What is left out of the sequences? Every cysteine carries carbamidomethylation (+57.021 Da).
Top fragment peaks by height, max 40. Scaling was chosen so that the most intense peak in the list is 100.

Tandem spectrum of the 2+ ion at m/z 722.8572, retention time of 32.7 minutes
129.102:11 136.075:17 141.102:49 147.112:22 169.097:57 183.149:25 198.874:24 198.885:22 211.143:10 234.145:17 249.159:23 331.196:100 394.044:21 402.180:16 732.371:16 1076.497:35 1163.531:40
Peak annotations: 147.112: y(1) +K | 234.145: y(2) +S | 331.196: y(3) +P | 732.371: y(6) +CLQ | 1076.497: y(9) +SEQ | 1163.531: y(10) +S | 169.097: b(2) +AP | 129.102: y(1)-18 | 141.102: a(2) | 183.149: internal PL-28 | 211.143: internal PL | 402.180: internal QCL
Top hit: APLSSEQCLQPSK
Certainty: 99%
Theoretical neutral mass: 1443.7028 Da; Mass error: -2.0 ppm; Intensity explained: 79%; Protein: Semaphorin-4A (SEMA4A, Q5EA85); Protein positions: 729-741; Protein's organism: Bos taurus; Precursor neutral mass: 1443.700 Da; Order not shown by the fragments: A1-P2, S5-Q7, C8-Q10

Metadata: Sample from Bos taurus. The sample: strain: TBL20 (BL20 infected with Theileria annulata Hissar); material: extracellular vesicles from culture supernatant; treatment: Theileria annulata infection; time: 12 hours conditioning; medium: RPMI with 20% EV-depleted fetal calf serum; extract: ultracentrifugation EV pellet, tryptic digest. The proteins underwent trypsin digestion. The experiment used Q Exactive as its mass spectrometer.